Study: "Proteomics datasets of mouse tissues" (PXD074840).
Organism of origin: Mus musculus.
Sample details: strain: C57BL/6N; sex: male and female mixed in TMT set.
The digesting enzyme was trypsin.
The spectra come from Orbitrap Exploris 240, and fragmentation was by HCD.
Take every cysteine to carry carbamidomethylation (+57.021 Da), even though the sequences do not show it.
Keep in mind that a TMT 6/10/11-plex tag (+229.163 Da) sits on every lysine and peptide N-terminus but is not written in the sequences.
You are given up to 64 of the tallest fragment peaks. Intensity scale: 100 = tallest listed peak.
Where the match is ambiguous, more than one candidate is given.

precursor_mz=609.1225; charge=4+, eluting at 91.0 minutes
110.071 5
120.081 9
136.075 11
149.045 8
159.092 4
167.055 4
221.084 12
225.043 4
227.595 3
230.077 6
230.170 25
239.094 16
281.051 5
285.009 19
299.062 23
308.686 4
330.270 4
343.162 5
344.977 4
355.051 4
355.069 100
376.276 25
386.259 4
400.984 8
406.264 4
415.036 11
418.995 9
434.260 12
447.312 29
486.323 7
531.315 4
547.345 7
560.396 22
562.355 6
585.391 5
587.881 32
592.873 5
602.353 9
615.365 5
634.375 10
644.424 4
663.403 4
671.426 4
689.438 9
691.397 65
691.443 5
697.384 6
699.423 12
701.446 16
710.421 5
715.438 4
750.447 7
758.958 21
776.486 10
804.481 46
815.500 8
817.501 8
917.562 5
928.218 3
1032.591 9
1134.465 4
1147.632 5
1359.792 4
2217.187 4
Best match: GFLSGLLDNIKQELAK
ID confidence: 0.99
Modified residues: only the fixed ones
Molecular formula: C103[13C]12H192N23[15N]3O30
Monoisotopic mass: 2432.4611 Da
Precursor error: -0.1 ppm
Explained intensity: 55%
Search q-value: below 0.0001
From protein: Mitochondrial import inner membrane translocase subunit TIM44 (Timm44, O35857)
Protein's organism: Mus musculus
Order not shown by the fragments: G1-F2
Fragment annotation: {"b5+": 691.397, "b6+": 804.481, "y6++": 587.881, "y2+": 447.312, "intact tag": 230.170, "y1+": 376.276, "y3+": 560.396, "y9++": 758.958, "y8++": 701.446, "b2+": 434.260, "b4+": 634.375, "a6+": 776.486, "y4+": 689.438, "immonium F": 120.081, "b8+": 1032.591, "y10++": 815.500, "y5+": 817.501, "internal KQ": 486.323, "b3+": 547.345, "y9-NH3++": 750.447, "internal DN": 230.077, "internal LDN": 343.162, "internal NIK": 585.391, "b7+": 917.562, "internal KQE": 615.365, "y7++": 644.424, "y4-H2O+": 671.426, "a2+": 406.264, "a5+": 663.403}